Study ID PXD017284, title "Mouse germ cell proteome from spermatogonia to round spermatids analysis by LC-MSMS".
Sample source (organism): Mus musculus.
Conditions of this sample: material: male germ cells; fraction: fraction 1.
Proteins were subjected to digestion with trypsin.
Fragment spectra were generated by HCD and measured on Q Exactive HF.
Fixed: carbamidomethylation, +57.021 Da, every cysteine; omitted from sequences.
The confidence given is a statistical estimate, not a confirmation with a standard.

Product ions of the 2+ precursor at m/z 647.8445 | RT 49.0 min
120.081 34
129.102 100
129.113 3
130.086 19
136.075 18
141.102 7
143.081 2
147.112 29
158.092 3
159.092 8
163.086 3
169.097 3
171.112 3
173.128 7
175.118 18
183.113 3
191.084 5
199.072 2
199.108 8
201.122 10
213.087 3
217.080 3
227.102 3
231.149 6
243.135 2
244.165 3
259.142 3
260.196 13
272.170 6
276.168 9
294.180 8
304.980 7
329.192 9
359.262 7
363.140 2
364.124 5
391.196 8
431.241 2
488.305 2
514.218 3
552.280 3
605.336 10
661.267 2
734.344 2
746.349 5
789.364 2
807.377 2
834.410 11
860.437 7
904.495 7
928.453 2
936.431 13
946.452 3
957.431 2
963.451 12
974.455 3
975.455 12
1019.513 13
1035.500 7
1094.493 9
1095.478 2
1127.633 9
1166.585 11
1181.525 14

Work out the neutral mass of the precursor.
1293.674 Da, from (m/z − 1.00728) × 2.

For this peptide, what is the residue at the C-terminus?
Lysine (K).

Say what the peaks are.
y(1) 147.112
y(2) 260.196
y(3) 359.262
y(4) 488.305
y(8) 904.495
y(9) 1019.513
y(10) 1166.585
b(2) 276.168
b(3) 391.196
b(7) 807.377
b(8) 936.431
b(9) 1035.500
y(1)-18 129.102
y(1)-17 130.086
b(2)-17 259.142
b(7)-18 789.364
imm F 120.081

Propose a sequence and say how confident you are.
KFDSESLEVLK
Reliability: confident, 99%